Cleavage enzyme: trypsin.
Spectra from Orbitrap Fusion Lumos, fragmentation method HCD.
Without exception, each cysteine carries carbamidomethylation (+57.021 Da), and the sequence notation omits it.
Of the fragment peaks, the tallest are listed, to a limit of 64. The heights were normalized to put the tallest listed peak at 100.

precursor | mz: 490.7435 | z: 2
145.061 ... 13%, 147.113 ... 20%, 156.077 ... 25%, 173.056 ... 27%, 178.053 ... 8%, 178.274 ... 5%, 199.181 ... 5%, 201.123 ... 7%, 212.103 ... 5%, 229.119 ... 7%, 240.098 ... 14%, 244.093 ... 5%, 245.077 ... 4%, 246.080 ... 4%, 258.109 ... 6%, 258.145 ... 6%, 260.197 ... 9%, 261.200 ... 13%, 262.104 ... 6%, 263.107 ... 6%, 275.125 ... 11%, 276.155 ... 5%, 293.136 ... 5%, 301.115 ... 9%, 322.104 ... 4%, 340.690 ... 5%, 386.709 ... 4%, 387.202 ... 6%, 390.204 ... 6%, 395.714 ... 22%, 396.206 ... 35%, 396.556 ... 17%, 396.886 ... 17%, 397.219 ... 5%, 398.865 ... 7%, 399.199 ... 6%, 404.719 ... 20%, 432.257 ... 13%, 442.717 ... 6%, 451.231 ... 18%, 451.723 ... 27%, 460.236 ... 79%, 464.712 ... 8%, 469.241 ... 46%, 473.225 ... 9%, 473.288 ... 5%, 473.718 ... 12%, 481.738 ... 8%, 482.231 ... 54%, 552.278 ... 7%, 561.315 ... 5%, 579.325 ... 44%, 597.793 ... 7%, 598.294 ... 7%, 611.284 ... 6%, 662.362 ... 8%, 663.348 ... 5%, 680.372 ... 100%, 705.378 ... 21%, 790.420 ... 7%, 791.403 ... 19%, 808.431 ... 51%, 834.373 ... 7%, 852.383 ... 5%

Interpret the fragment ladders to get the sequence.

With a charge of 2+, the precursor at m/z 490.7435 amounts to 979.472 Da as a neutral molecule.

y series | from C-terminus | start H2O + H+ (19.018):
y1 147.113: +128.095 = K
y2 276.155: +129.042 = E
y3 432.257: +156.102 = R
y4 579.325: +147.068 = F
y5 680.372: +101.047 = T
y6 808.431: +128.059 = Q
Gap from the last y ion to MH+: 172.05 = possibly D + G (order not shown)

b series, reading in from the N-terminus, initial value a proton (1.007):
b(n) 173.056: +172.049 = possibly D + G (order not shown)
b(n) 301.115: +128.059 = Q
b(n) 834.373: +533.258 = a gap of unknown composition
What remains between the final b ion and the whole peptide (MH+, less water)? 128.10 = K

What the steps support is <gap 172.049>QTFREK; they leave the rest open.

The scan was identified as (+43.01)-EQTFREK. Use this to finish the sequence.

(+43.01)-E weighs 172.048, for the gap of 172.049.
Peptide mass: 979.472 Da (calculated).

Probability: 0.90
Peak identities: [(145.06, "a1"), (147.11, "y1"), (173.06, "b1"), (258.15, "y2-H2O"), (276.16, "y2"), (301.12, "b2"), (340.69, "y5 2+"), (395.71, "y6-H2O 2+"), (396.21, "y6-NH3 2+"), (404.72, "y6 2+"), (432.26, "y3"), (481.74, "p-H2O 2+"), (482.23, "p-NH3 2+"), (561.32, "y4-H2O"), (579.33, "y4"), (662.36, "y5-H2O"), (663.35, "y5-NH3"), (680.37, "y5"), (790.42, "y6-H2O"), (791.40, "y6-NH3"), (808.43, "y6"), (834.37, "b6")]